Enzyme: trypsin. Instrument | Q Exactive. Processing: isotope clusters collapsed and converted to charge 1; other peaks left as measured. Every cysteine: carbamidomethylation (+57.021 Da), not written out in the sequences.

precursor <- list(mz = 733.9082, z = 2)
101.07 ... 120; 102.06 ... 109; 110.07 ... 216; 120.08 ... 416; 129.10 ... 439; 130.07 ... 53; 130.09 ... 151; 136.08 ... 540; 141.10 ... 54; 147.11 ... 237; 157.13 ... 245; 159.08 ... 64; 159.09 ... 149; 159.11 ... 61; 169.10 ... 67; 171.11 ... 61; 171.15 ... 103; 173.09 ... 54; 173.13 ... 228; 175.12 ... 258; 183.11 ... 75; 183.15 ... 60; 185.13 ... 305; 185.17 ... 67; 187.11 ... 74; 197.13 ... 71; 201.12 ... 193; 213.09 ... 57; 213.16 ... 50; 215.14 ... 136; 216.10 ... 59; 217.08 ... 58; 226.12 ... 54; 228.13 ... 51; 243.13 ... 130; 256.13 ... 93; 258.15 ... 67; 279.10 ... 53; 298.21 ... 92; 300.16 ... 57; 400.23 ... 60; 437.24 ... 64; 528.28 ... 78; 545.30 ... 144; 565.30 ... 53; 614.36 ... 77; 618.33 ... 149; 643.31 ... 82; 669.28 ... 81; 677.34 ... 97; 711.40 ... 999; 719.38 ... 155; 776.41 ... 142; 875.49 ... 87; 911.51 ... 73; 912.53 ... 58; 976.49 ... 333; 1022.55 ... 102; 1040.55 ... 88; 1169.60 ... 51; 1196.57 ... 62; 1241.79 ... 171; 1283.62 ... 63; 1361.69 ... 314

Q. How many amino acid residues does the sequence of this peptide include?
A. 13 residues in total.

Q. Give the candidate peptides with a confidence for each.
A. AILEESLPPELQK
Probability correct: 0.99
Close rivals: none

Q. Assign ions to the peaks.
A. 101.07 Imm-Q; 102.06 Imm-E; 129.10 y1-H2O; 130.09 y1-NH3; 147.11 y1; 157.13 a2; 185.13 b2; 258.15 y2-NH3; 298.21 b3; 437.24 LPPE internal; 565.30 PPELQ internal; 614.36 y5; 711.40 y6; 911.51 y8; 1022.55 y9-H2O; 1040.55 y9; 1169.60 y10